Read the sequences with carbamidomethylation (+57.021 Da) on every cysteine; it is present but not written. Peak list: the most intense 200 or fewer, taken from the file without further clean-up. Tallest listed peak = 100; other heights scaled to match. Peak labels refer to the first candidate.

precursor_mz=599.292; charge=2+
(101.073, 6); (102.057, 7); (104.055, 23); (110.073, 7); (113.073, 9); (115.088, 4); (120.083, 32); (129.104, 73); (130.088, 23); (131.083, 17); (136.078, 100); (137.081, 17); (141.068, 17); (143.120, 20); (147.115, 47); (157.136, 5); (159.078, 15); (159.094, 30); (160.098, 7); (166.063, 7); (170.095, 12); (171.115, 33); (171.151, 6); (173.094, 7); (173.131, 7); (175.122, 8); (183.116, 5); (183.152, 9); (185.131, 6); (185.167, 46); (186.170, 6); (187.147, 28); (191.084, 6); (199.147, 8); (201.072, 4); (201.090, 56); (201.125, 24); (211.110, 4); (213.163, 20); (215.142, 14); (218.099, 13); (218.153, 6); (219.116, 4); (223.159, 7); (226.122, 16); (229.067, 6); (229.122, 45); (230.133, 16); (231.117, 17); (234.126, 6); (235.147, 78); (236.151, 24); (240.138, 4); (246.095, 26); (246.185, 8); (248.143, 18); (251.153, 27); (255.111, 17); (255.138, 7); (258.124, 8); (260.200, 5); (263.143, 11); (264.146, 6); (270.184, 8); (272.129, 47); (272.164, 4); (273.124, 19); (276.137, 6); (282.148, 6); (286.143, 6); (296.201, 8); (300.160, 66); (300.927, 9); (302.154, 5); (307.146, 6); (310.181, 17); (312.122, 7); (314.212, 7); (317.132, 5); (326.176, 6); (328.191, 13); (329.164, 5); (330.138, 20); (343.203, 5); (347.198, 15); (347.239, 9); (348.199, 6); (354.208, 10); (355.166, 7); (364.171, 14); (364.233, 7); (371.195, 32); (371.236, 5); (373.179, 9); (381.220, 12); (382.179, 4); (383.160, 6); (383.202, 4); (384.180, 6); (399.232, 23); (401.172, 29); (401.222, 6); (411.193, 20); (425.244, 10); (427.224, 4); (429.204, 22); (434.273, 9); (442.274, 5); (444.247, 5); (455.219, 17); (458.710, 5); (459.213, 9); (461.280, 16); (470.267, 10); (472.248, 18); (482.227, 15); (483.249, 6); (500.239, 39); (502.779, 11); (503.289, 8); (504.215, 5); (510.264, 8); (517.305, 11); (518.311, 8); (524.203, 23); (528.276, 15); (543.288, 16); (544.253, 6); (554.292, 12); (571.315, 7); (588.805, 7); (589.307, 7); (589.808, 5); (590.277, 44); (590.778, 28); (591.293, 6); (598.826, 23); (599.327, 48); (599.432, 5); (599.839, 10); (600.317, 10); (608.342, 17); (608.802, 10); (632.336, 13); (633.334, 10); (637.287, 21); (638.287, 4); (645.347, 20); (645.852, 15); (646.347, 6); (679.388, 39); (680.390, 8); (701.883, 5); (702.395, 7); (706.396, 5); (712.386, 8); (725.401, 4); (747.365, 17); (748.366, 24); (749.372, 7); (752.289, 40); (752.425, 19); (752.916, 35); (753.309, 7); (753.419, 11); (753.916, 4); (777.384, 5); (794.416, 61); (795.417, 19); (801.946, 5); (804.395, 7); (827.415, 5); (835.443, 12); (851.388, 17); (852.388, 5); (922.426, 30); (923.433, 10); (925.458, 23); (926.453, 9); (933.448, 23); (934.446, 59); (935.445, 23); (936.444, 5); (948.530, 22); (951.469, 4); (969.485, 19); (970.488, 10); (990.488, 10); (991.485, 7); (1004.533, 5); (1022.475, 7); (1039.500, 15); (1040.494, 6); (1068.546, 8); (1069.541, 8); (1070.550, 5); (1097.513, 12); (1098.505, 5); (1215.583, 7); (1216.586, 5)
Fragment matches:
* 147.115 = y1 +K
* 260.200 = y2 +L
* 461.280 = y4 +NS
* 679.388 = y6 +AF
* 794.416 = y7 +D
* 925.458 = y8 +M
* 1039.500 = y9 +N
* 159.078 = b2 +GT
* 273.124 = b3 +N
* 129.104 = y1-H2O
* 130.088 = y1-NH3
* 444.247 = y4-NH3
* 777.384 = y7-NH3
* 1022.475 = y9-NH3
* 141.068 = b2-H2O
* 255.111 = b3-H2O
* 131.083 = a2
* 104.055 = imm(M)
* 120.083 = imm(F)
* 680.390 = y6 13C
* 795.417 = y7 13C
* 1040.494 = y9 13C
Peptide call: GTNMDAFNSLK [very strong]
Share of listed intensity explained: 16%; Cleavages seen: 7 of 10; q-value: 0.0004; Observed mass: 1196.569 Da
Probable co-eluting peptide: KVDEAFNFVK, 2+, precursor 598.83. Ions: y2 246.185, b3 343.203, b4 472.248, b5 543.288, b8 951.469, y8 969.485, y9 1068.546

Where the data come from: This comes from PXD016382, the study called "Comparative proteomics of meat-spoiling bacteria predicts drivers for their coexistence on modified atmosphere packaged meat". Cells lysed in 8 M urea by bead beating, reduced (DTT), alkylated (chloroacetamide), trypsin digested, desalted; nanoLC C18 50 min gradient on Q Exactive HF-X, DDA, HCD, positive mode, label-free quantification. Sample conditions: material: bacterial cells; medium: meat simulation medium; time: exponential growth phase. enzyme=trypsin. Peptides were fragmented with HCD and the spectra were recorded on Q Exactive HF-X.